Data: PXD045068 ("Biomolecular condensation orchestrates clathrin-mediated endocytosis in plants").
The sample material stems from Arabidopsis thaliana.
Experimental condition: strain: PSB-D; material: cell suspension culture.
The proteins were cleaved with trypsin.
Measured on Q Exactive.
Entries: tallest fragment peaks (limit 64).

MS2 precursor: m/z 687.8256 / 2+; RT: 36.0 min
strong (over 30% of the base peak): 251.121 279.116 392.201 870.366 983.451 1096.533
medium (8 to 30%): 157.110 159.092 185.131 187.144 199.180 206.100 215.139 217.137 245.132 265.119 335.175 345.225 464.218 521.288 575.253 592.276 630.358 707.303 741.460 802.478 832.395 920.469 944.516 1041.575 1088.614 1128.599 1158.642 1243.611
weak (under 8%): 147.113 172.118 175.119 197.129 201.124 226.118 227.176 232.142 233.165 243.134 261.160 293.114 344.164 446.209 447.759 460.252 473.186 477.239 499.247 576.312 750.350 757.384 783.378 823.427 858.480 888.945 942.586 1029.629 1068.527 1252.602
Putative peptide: MFLIYDQEGMK
Reliability: high
Modifications: none; Explained intensity: 58%; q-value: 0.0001; Protein match: Inositol-tetrakisphosphate 1-kinase 1 (ITPK1, Q9SBA5); Protein positions: 158-168; Order taken from the database: G9-M10
Fragment assignments:
mz,ion
147.113,y1
335.175,y3
464.218,y4
592.276,y5
707.303,y6
870.366,y7
983.451,y8
1096.533,y9
1243.611,y10
279.116,b2
392.201,b3
783.378,b6
446.209,y4-H2O
575.253,y5-NH3
251.121,a2
199.180,internal LI-CO
227.176,internal LI
233.165,internal FL-CO
261.160,internal FL